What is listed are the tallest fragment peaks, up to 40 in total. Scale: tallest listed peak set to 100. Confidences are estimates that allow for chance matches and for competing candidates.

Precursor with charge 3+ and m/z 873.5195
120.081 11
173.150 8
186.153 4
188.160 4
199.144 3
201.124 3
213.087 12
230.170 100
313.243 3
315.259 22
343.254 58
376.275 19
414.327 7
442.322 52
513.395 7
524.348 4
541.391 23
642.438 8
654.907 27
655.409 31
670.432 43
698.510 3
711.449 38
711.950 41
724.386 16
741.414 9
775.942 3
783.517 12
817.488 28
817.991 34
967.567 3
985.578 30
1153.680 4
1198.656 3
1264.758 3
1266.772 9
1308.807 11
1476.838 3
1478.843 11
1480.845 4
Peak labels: 376.275 -> y1+, 741.414 -> y3+, 1308.807 -> y6+, 654.907 -> y6++, 711.449 -> y7++, 817.488 -> y9++, 343.254 -> b1+, 442.322 -> b2+, 541.391 -> b3+, 670.432 -> b4+, 783.517 -> b5+, 985.578 -> b7+, 724.386 -> y3-NH3+, 967.567 -> b7-H2O+, 315.259 -> a1+, 414.327 -> a2+, 513.395 -> a3+, 642.438 -> a4+, 199.144 -> internal-VV, 201.124 -> internal-IS, 213.087 -> internal-DP, 120.081 -> imm. F, 230.170 -> whole tag, 655.409 -> y6++ M+1, 711.950 -> y7++ M+1, 817.991 -> y9++ M+1
Match: (+229.16)-LVVEISDPDLPLK(+229.16)W(+31.99)FK(+229.16) 90%
Molecular formula: C116[13C]12H203N22[15N]3O32
Calculated monoisotopic mass: 2617.5340 Da
Precursor error: +1.0 ppm
Cleavages seen: 10 of 15
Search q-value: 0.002
Protein's organism: Mus musculus

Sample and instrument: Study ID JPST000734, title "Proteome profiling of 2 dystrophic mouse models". Species of origin: Mus musculus. Sample conditions: strain: C57BL/6 background; material: tibialis anterior muscle; health: mixed: healthy and Duchenne muscular dystrophy models; multiplexed genotypes: wild type, mdx, mdx52 (3 mice each); fraction: IEF fraction 63. Proteins were subjected to digestion with trypsin. Instrument = Q Exactive; fragmentation = HCD.